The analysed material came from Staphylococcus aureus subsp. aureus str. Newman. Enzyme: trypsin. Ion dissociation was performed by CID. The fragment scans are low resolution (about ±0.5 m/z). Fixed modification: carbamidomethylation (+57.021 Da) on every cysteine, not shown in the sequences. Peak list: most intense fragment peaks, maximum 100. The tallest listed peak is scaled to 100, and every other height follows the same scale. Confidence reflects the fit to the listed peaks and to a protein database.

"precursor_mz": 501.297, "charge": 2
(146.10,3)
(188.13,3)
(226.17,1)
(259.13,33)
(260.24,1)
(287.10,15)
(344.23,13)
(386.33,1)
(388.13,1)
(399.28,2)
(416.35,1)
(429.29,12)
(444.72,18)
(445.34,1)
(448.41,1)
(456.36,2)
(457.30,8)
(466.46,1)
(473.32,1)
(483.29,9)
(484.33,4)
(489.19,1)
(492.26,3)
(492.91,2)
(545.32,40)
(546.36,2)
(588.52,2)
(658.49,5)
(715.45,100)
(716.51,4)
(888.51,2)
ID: unknown
Neutral mass: 1000.579 Da